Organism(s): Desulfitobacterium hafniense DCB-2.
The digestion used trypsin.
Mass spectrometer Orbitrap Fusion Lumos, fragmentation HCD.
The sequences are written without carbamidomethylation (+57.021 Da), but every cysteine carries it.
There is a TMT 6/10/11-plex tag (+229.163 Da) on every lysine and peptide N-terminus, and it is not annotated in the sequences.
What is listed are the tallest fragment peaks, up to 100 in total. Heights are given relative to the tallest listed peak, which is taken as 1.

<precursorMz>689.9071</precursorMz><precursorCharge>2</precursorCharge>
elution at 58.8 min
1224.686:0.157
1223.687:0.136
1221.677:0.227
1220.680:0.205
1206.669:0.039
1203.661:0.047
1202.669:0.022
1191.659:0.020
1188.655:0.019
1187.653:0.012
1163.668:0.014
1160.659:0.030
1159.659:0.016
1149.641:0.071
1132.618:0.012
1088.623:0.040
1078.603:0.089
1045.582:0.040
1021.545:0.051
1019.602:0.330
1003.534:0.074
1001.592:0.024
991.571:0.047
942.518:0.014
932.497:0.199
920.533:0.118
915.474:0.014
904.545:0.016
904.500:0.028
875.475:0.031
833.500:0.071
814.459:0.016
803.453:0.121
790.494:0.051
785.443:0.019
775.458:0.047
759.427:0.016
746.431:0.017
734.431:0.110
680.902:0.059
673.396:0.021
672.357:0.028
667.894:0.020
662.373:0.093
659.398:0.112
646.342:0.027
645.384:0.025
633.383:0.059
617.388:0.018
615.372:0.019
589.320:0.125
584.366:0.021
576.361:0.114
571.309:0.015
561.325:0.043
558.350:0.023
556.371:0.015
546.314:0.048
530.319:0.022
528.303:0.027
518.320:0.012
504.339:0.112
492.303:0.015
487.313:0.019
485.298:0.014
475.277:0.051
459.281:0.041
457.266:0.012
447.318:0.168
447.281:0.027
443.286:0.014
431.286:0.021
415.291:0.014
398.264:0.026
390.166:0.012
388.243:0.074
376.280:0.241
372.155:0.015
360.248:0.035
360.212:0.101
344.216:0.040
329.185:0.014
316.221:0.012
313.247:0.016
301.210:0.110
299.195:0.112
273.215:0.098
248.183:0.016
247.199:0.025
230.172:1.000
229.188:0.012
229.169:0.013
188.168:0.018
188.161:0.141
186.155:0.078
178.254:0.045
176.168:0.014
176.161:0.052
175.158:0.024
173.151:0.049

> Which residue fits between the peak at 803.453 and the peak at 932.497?
Peak-to-peak difference 129.044; matches glutamate (E), residue mass 129.043.

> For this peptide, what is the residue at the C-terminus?
That is lysine (K).

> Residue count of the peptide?
Residues: 9.

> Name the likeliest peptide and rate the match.
ASSNTLEAK - 99%

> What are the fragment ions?
tag ion (230.172), a1 (273.215), b1 (301.210), int. NTL (329.185), a2 (360.248), y1 (376.280), b2 (388.243), int. SSNT (390.166), a3 (447.281), y2 (447.318), b3-H2O (457.266), b3 (475.277), y3-H2O (558.350), a4 (561.325), b4-H2O (571.309), y3 (576.361), b4 (589.320), b5-H2O (672.357), prec-H2O++ (680.902), a6 (775.458), b6-H2O (785.443), y5 (790.494), b6 (803.453), a7 (904.500), y6 (904.545), b7-NH3 (915.474), b7 (932.497), y7 (991.571), b8 (1003.534), y8 (1078.603)